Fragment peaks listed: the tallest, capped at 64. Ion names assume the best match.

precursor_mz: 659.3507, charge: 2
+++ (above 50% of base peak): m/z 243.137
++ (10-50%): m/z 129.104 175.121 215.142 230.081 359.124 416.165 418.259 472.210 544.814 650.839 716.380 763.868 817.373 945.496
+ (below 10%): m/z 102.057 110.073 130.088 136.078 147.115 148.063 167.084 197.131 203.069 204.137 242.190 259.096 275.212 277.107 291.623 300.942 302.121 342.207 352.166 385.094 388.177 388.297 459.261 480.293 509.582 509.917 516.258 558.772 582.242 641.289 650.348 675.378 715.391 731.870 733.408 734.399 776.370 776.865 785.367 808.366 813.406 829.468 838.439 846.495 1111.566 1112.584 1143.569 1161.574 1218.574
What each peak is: 175.12 [y(1) +R]; 418.26 [y(3) +SR]; 733.41 [y(6) +TVD]; 846.50 [y(7) +I]; 480.29 [y(8) 2+ +L]; 544.81 [y(9) 2+ +E]; 230.08 [b(2) +ND]; 359.12 [b(3) +E]; 472.21 [b(4) +L]; 1143.57 [b(10)]; 516.26 [y(4)-NH3]; 715.39 [y(6)-H2O]; 716.38 [y(6)-NH3]; 829.47 [y(7)-NH3]; 650.35 [prec-H2O 2+]; 650.84 [prec-NH3 2+]; 102.06 [imm(E)]
Possible identities: {"NDELITVDSRR": 0.99}
Mods: none
Monoisotopic mass: 1316.6684 Da
Cleavages seen: 6 of 10
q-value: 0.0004
Protein match: Pyruvate kinase (pyk, A0A2R8A0K1)
Position in protein: 564-574
Taxon: Carnobacterium divergens
Observed mass: 1316.687 Da

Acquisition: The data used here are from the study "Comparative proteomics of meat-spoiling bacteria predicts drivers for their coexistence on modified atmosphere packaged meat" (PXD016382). Sample conditions: material: bacterial cells; medium: meat simulation medium; time: exponential growth phase. Digestion was done with trypsin. Instrument = Q Exactive HF-X; fragmentation = HCD.